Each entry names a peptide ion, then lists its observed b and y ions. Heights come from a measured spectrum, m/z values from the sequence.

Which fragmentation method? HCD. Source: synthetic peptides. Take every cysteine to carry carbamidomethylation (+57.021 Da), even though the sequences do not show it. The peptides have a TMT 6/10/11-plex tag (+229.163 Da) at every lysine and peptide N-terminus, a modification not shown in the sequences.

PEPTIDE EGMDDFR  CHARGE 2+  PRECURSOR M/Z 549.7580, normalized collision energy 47
> 175.119 42.99 [y1];
> 322.187 100.00 [y2];
> 359.213 12.00 [b1];
> 416.234 13.00 [b2];
> 437.214 8.00 [y3];
> 547.275 7.00 [b3];
> 662.302 15.00 [b4];
> 740.303 4.00 [y6];
> 777.329 16.00 [b5]

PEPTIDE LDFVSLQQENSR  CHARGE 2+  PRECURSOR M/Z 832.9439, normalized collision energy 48
> 175.119 33.01 [y1];
> 262.151 11.00 [y2];
> 343.254 25.00 [b1];
> 376.194 18.01 [y3];
> 458.281 100.00 [b2];
> 505.237 3.00 [y4];
> 605.350 30.00 [b3];
> 633.295 2.00 [y5];
> 704.418 13.00 [b4];
> 791.450 10.00 [b5];
> 904.534 1.00 [b6]

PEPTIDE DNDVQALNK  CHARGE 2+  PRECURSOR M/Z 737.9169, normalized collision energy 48
> 345.197 41.99 [b1];
> 376.276 18.99 [y1];
> 459.240 14.00 [b2];
> 490.319 12.00 [y2];
> 574.267 100.00 [b3];
> 603.403 5.00 [y3];
> 673.335 14.00 [b4];
> 801.394 16.00 [b5];
> 872.431 4.00 [b6]

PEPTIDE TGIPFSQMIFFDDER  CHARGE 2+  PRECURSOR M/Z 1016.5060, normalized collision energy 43
> 175.119 41.99 [y1];
> 304.162 100.00 [y2];
> 331.218 29.00 [b1];
> 388.239 98.00 [b2];
> 419.188 23.00 [y3];
> 501.323 40.99 [b3];
> 534.215 2.00 [y4];
> 598.376 1.00 [b4];
> 681.284 2.00 [y5];
> 745.445 4.00 [b5];
> 828.352 3.00 [y6];
> 832.477 3.00 [b6];
> 941.436 2.00 [y7];
> 960.535 5.00 [b7];
> 1072.477 1.00 [y8];
> 1091.576 2.00 [b8];
> 1287.567 1.00 [y10];
> 1531.689 2.00 [y12]

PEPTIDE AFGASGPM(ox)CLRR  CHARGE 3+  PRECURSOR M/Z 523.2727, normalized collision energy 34
> 166.114 2.00 [y2^2];
> 175.119 100.00 [y1];
> 222.656 6.00 [y3^2];
> 301.207 23.00 [b1];
> 302.671 18.01 [y4^2];
> 331.220 4.00 [y2];
> 424.715 7.00 [y6^2];
> 444.304 4.00 [y3];
> 448.276 20.00 [b2];
> 453.226 5.00 [y7^2];
> 505.297 62.01 [b3];
> 560.771 8.00 [y10^2];
> 576.334 83.98 [b4];
> 604.335 9.00 [y4];
> 634.305 7.00 [y11^2];
> 663.366 45.00 [b5];
> 697.350 26.00 [b11^2];
> 720.388 79.98 [b6]

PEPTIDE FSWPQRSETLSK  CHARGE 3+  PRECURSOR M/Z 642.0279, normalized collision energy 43
> 376.276 54.00 [y1];
> 377.239 56.98 [b1];
> 447.261 3.00 [y6^2];
> 463.308 91.02 [y2];
> 464.271 100.00 [b2];
> 516.285 13.00 [b6^2];
> 525.311 6.00 [y7^2];
> 559.801 4.00 [b7^2];
> 576.392 31.01 [y3];
> 589.341 1.00 [y8^2];
> 624.322 9.00 [b8^2];
> 637.867 20.00 [y9^2];
> 650.350 77.98 [b3];
> 674.846 6.00 [b9^2];
> 677.440 29.00 [y4];
> 730.907 6.00 [y10^2];
> 747.403 1.00 [b4];
> 774.423 13.00 [y11^2];
> 806.482 9.00 [y5];
> 875.461 21.00 [b5];
> 893.514 23.00 [y6];
> 1118.594 5.00 [b7];
> 1274.727 2.00 [y9];
> 1348.685 1.00 [b9]

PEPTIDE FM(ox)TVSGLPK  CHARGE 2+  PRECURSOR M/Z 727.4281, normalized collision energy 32
> 376.276 5.00 [y1];
> 377.239 24.00 [b1];
> 473.328 100.00 [y2];
> 524.274 6.00 [b2];
> 586.413 5.00 [y3];
> 625.322 7.00 [b3];
> 643.434 16.00 [y4];
> 724.390 10.00 [b4];
> 730.466 29.00 [y5];
> 811.422 4.00 [b5];
> 829.534 17.00 [y6];
> 868.444 9.00 [b6];
> 930.582 10.00 [y7];
> 981.528 18.99 [b7];
> 1077.618 3.00 [y8]

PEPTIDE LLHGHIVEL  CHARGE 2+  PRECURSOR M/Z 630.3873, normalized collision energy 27
> 261.145 3.00 [y2];
> 343.254 2.00 [b1];
> 360.213 4.00 [y3];
> 394.242 79.00 [b5^2];
> 450.784 100.00 [b6^2];
> 456.338 4.00 [b2];
> 473.297 2.00 [y4];
> 500.319 93.99 [b7^2];
> 564.840 98.00 [b8^2];
> 593.397 8.00 [b3];
> 610.356 2.00 [y5];
> 650.419 6.00 [b4];
> 667.377 3.00 [y6];
> 787.478 8.00 [b5];
> 804.436 1.00 [y7];
> 900.562 5.00 [b6]

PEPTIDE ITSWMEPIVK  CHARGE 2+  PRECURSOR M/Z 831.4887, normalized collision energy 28
> 343.254 49.00 [b1];
> 376.276 62.01 [y1];
> 444.302 24.00 [b2];
> 475.344 26.00 [y2];
> 531.334 22.00 [b3];
> 685.481 100.00 [y4];
> 717.413 23.00 [b4];
> 814.524 24.00 [y5];
> 848.454 35.01 [b5];
> 945.564 28.00 [y6];
> 977.496 77.00 [b6];
> 1131.643 18.01 [y7];
> 1187.633 15.00 [b8];
> 1218.675 18.99 [y8];
> 1286.702 17.00 [b9];
> 1319.723 40.99 [y9]

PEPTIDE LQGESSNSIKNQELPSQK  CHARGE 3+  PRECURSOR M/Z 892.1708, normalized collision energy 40
> 343.254 42.99 [b1];
> 344.713 1.00 [y4^2];
> 376.276 37.01 [y1];
> 471.313 27.00 [b2];
> 504.334 16.00 [y2];
> 528.334 9.00 [b3];
> 591.366 14.00 [y3];
> 657.377 20.00 [b4];
> 688.419 100.00 [y4];
> 744.409 10.00 [b5];
> 751.933 6.00 [b10^2];
> 765.456 3.00 [y9^2];
> 801.503 21.00 [y5];
> 808.954 6.00 [b11^2];
> 831.441 6.00 [b6];
> 872.983 7.00 [b12^2];
> 930.546 10.00 [y6];
> 937.505 11.00 [b13^2];
> 945.484 13.00 [b7];
> 994.047 2.00 [b14^2];
> 1009.568 1.00 [y14^2];
> 1032.516 18.01 [b8];
> 1042.573 5.00 [b15^2];
> 1058.604 5.00 [y7];
> 1102.600 2.00 [y16^2];
> 1145.600 10.00 [b9];
> 1172.647 7.00 [y8];
> 1616.901 1.00 [b11]

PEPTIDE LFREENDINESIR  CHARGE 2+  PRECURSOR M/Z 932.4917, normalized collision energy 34
> 175.119 66.99 [y1];
> 288.203 8.00 [y2];
> 343.254 21.00 [b1];
> 375.235 40.99 [y3];
> 490.323 10.00 [b2];
> 504.278 7.00 [y4];
> 567.293 31.01 [b7^2];
> 618.321 8.00 [y5];
> 623.835 6.00 [b8^2];
> 646.424 7.00 [b3];
> 680.857 10.00 [b9^2];
> 687.834 3.00 [y11^2];
> 731.405 100.00 [y6];
> 745.378 17.00 [b10^2];
> 761.368 3.00 [y12^2];
> 775.466 6.00 [b4];
> 788.894 21.00 [b11^2];
> 845.436 12.00 [b12^2];
> 846.432 13.00 [y7];
> 904.509 12.00 [b5];
> 960.474 13.00 [y8];
> 1089.517 5.00 [y9];
> 1133.579 46.00 [b7];
> 1218.560 6.00 [y10];
> 1246.663 4.00 [b8];
> 1360.706 3.00 [b9];
> 1489.748 6.00 [b10]

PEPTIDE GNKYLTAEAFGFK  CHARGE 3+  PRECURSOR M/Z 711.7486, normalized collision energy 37
> 287.192 4.00 [b1];
> 376.276 46.00 [y1];
> 379.750 14.00 [b3^2];
> 401.235 5.00 [b2];
> 461.282 40.99 [b4^2];
> 517.824 54.98 [b5^2];
> 523.344 22.00 [y2];
> 568.347 60.99 [b6^2];
> 580.366 71.00 [y3];
> 603.866 38.99 [b7^2];
> 668.387 100.00 [b8^2];
> 703.906 62.99 [b9^2];
> 727.434 40.99 [y4];
> 758.492 3.00 [b3];
> 777.440 11.00 [b10^2];
> 798.471 30.00 [y5];
> 805.951 12.00 [b11^2];
> 867.006 1.00 [y11^2];
> 921.556 4.00 [b4];
> 927.514 13.00 [y6];
> 998.551 12.00 [y7];
> 1034.640 3.00 [b5];
> 1099.599 9.00 [y8];
> 1135.688 2.00 [b6];
> 1206.725 2.00 [b7];
> 1212.683 3.00 [y9];
> 1335.767 2.00 [b8];
> 1406.804 2.00 [b9]

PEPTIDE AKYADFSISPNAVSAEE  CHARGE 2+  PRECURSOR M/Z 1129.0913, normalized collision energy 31
> 148.060 2.00 [y1];
> 277.103 7.00 [y2];
> 301.207 3.00 [b1];
> 348.140 3.00 [y3];
> 435.172 6.00 [y4];
> 534.241 5.00 [y5];
> 605.278 2.00 [y6];
> 658.465 6.00 [b2];
> 677.892 34.01 [b8^2];
> 721.408 81.01 [b9^2];
> 769.935 4.00 [b10^2];
> 816.373 18.99 [y8];
> 821.529 5.00 [b3];
> 826.956 56.01 [b11^2];
> 862.475 100.00 [b12^2];
> 892.566 5.00 [b4];
> 903.405 5.00 [y9];
> 912.009 50.98 [b13^2];
> 955.525 17.00 [b14^2];
> 991.043 5.00 [b15^2];
> 1007.593 20.00 [b5];
> 1055.565 8.00 [b16^2];
> 1154.661 6.00 [b6];
> 1241.693 10.00 [b7];
> 1354.777 12.00 [b8];
> 1441.809 11.00 [b9]